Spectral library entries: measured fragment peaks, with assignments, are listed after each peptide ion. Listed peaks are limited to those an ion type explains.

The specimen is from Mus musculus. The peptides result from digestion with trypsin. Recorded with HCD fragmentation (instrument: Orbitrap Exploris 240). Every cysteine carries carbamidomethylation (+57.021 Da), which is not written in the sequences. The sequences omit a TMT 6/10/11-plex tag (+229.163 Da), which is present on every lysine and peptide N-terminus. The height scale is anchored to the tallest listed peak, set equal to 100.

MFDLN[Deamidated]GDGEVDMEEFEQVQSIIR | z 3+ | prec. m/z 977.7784
120.079: I = 21.7 (immonium F) / 173.053: I = 6.8 (int. N[Deamidated]G) / 175.116: I = 36.8 (y1) / 187.068: I = 14.1 (int. GE) / 215.099: I = 5.7 (int. VD) / 219.077: I = 15.1 (int. DM-CO)
230.167: I = 11.3 (intact tag) / 233.092: I = 4.6 (int. ME-CO) / 241.078: I = 5.7 (int. EE-H2O) / 247.071: I = 10.5 (int. DM) / 249.119: I = 9.8 (int. EF-CO) / 258.104: I = 4.3 (int. EQ)
259.088: I = 11.3 (int. EE) / 261.086: I = 10.2 (int. ME) / 271.172: I = 7.4 (y2-NH3) / 277.114: I = 10.9 (int. EF) / 288.078: I = 10.8 (int. N[Deamidated]GD) / 288.199: I = 18.4 (y2)
302.093: I = 7.6 (int. DGE) / 311.167: I = 4.5 (int. QSI-H2O) / 329.177: I = 4.4 (int. QSI) / 345.099: I = 5.2 (int. N[Deamidated]GDG) / 361.205: I = 15.7 (b1) / 376.111: I = 6.9 (int. DME)
390.127: I = 6.0 (int. MEE) / 401.160: I = 6.4 (int. DLN[Deamidated]G) / 401.281: I = 9.7 (y3) / 405.171: I = 4.4 (int. FEQ) / 488.311: I = 31.7 (y4) / 508.271: I = 15.4 (b2)
598.358: I = 4.4 (y5-H2O) / 599.339: I = 6.7 (y5-NH3) / 616.368: I = 45.0 (y5) / 623.296: I = 100.0 (b3) / 708.381: I = 4.5 (a4) / 715.434: I = 33.9 (y6)
736.377: I = 68.6 (b4) / 826.461: I = 7.2 (y7-NH3) / 843.489: I = 36.9 (y7) / 851.402: I = 51.0 (b5) / 908.422: I = 16.2 (b6) / 954.522: I = 5.0 (y8-H2O)
972.530: I = 39.0 (y8) / 1005.441: I = 5.4 (b7-H2O) / 1023.448: I = 40.3 (b7) / 1062.461: I = 4.5 (b8-H2O) / 1080.469: I = 25.4 (b8) / 1119.596: I = 31.7 (y9)
1181.514: I = 10.9 (a9) / 1191.502: I = 5.5 (b9-H2O) / 1209.508: I = 49.7 (b9) / 1230.629: I = 5.1 (y10-H2O) / 1248.636: I = 30.4 (y10) / 1308.577: I = 11.3 (b10)
1377.678: I = 15.5 (y11) / 1423.601: I = 27.5 (b11) / 1508.722: I = 7.1 (y12) / 1623.743: I = 10.8 (y13)
Assignment confidence: near certain, 99%

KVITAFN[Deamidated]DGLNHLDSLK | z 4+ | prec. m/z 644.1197
110.070: I = 100.0 (immonium H) / 120.079: I = 10.2 (immonium F) / 223.152: I = 5.4 (int. HL-CO) / 224.111: I = 4.0 (int. NH-CO) / 230.166: I = 20.5 (intact tag) / 251.146: I = 4.3 (int. HL)
252.105: I = 6.3 (int. NH) / 288.078: I = 3.7 (int. N[Deamidated]DG) / 294.213: I = 4.7 (b1 2+) / 343.746: I = 9.7 (b2 2+) / 376.270: I = 25.4 (y1) / 400.288: I = 13.7 (b3 2+)
450.811: I = 13.1 (b4 2+) / 471.277: I = 8.4 (y6 2+) / 486.329: I = 24.0 (b5 2+) / 489.353: I = 11.3 (y2) / 559.863: I = 24.3 (b6 2+) / 576.382: I = 35.5 (y3)
587.418: I = 4.6 (b1) / 617.374: I = 25.1 (b7 2+) / 665.883: I = 3.5 (b8-H2O 2+) / 673.397: I = 3.7 (y4-H2O) / 674.886: I = 32.3 (b8 2+) / 686.487: I = 4.5 (b2)
691.407: I = 61.0 (y4) / 703.397: I = 54.9 (b9 2+) / 759.938: I = 13.4 (b10 2+) / 799.569: I = 4.9 (b3) / 804.489: I = 32.7 (y5) / 816.957: I = 17.2 (b11 2+)
876.973: I = 2.8 (b12-NH3 2+) / 900.615: I = 4.9 (b4) / 941.545: I = 3.7 (y6) / 971.649: I = 5.2 (b5) / 1118.717: I = 6.1 (b6) / 1405.789: I = 4.0 (b9)
Assignment confidence: near certain, 99%

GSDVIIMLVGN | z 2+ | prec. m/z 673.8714
133.059: I = 7.9 (y1) / 173.053: I = 5.5 (y2-NH3) / 190.079: I = 7.7 (y2) / 230.167: I = 3.8 (intact tag) / 289.145: I = 2.9 (y3) / 489.243: I = 20.0 (b3)
588.310: I = 39.3 (b4) / 701.391: I = 100.0 (b5) / 814.473: I = 62.2 (b6) / 917.519: I = 3.8 (a7) / 945.512: I = 25.9 (b7)
Assignment confidence: near certain, 99%